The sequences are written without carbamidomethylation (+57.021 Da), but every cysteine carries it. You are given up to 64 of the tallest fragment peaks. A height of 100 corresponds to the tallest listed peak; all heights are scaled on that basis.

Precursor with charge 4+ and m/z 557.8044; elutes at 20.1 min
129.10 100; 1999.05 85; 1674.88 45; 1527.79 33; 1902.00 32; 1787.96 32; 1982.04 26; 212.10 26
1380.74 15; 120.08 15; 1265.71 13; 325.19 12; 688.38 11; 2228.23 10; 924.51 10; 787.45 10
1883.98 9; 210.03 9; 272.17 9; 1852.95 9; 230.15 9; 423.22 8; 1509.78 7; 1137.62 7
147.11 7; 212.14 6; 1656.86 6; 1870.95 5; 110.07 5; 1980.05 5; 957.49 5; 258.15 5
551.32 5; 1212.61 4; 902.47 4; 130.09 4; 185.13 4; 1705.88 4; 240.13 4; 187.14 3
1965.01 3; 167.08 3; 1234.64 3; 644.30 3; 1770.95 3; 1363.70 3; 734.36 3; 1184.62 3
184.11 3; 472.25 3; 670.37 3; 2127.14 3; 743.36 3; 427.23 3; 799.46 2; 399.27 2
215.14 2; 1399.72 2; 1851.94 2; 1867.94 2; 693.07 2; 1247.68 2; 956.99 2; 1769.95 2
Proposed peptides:
- TKPNLFFDKNVHVHKFEK | 0.99
Mods: none; Elemental formula: C105H158N28O26; Matched intensity: 82%; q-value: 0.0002; Organism: Acanthamoeba castellanii
Assigned peaks: 147.11: y1 | 423.22: y3 | 551.32: y4 | 688.38: y5 | 787.45: y6 | 924.51: y7 | 1137.62: y9 | 1265.71: y10 | 1380.74: y11 | 1527.79: y12 | 1674.88: y13 | 1787.96: y14 | 1902.00: y15 | 1999.05: y16 | 2127.14: y17 | 230.15: b2 | 129.10: y1-H2O | 130.09: y1-NH3 | 258.15: y2-H2O | 670.37: y5-H2O | 1509.78: y12-H2O | 1656.86: y13-H2O | 1769.95: y14-H2O | 1883.98: y15-H2O | 1982.04: y16-NH3 | 212.14: b2-H2O | 184.11: int PN-CO | 212.10: int PN | 325.19: int PNL | 472.25: int PNLF | 734.36: int PNLFFD | 110.07: Imm-H | 120.08: Imm-F | 1770.95: y14-H2O M+1

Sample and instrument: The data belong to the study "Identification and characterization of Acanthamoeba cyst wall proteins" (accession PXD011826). The sample was sourced from Acanthamoeba castellanii str. Neff. The digestion used trypsin.